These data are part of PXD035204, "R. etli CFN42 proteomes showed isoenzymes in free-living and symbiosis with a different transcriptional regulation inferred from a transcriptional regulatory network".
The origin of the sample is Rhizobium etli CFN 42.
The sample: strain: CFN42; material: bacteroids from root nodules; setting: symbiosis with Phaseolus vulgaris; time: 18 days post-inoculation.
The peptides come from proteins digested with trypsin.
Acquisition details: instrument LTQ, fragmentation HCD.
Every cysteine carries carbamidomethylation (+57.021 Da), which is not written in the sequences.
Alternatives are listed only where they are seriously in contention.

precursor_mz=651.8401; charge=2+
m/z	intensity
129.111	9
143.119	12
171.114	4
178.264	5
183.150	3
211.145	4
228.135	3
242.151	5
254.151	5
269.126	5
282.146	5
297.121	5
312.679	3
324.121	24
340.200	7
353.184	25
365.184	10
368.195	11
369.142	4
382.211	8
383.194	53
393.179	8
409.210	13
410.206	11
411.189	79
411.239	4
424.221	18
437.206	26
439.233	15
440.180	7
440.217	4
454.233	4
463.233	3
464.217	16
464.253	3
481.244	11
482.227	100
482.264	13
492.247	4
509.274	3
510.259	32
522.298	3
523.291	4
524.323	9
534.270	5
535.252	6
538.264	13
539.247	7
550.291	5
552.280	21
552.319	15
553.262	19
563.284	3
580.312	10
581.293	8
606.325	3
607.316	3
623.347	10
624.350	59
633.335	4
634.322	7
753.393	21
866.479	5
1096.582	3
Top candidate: (pyro)-QDPLIEPPSPAR
P(correct): 0.90
Modified residues: cyclisation to pyroglutamate on the N-terminus; Molecular formula: C58H91N15O19; Monoisotopic mass: 1301.6616 Da; Precursor error: +3.1 ppm; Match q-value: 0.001; Protein match: Hypothetical conserved protein (RHE_CH01594, Q2K9U0); Location: 44-55; Taxon: Rhizobium etli; Order taken from the database: Q1-P3, P7-R12
Interpreted peaks: 282.15 [int. PPS] | 312.68 [y6++] | 324.12 [b3] | 353.18 [int. PSPA] | 368.20 [y7-H2O++] | 409.21 [a4] | 411.19 [int. EPPS] | 437.21 [b4] | 522.30 [a5] | 550.29 [b5] | 624.35 [y6] | 753.39 [y7] | 866.48 [y8]